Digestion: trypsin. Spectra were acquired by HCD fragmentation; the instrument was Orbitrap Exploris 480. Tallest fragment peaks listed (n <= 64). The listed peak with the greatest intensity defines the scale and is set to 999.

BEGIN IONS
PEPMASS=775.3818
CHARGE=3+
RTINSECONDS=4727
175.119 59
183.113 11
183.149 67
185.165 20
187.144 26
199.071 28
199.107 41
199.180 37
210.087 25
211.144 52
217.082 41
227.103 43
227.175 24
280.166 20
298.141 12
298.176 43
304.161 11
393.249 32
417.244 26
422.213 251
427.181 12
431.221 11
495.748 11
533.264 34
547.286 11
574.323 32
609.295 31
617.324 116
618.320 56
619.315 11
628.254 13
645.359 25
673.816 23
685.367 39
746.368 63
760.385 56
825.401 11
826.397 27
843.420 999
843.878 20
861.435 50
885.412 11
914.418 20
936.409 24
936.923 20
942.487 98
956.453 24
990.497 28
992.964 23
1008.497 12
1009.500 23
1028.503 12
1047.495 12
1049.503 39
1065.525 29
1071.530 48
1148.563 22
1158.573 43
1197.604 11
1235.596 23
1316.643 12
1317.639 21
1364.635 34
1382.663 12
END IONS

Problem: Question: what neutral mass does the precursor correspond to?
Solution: Multiplying (m/z − 1.00728) by 3 gives a neutral mass of 2323.124 Da.

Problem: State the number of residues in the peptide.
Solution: 21 residues in total.

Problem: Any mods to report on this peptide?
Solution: Negative.

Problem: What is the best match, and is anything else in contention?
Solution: PLSIYADTFGTSEVPEAEIER - secure

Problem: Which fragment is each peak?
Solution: y7 (843.420), y7^2+ (422.213), y5 (617.324), y8 (942.487), a2 (183.149), y6 (746.368), y1 (175.119), b7 (760.385), b2 (211.144), b8 (861.435), y9 (1071.530), internal PE (227.103), b3 (298.176), y10 (1158.573), internal PE-CO (199.107), internal DT (217.082), b13-H2O (1364.635), b4-H2O (393.249), b5 (574.323), b10 (1065.525), internal DT-H2O (199.071), b9-H2O (990.497), y7-NH3 (826.397), y3 (417.244), b6 (645.359), b12-H2O (1235.596), b11-H2O (1148.563), b3-H2O (280.166), internal PEA (298.141), b9 (1008.497), y12 (1316.643), internal PEAE (427.181), y7-H2O (825.401), y2 (304.161)

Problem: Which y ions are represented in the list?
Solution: y1, y2, y3, y5, y6, y7, y8, y9, y10 and y12.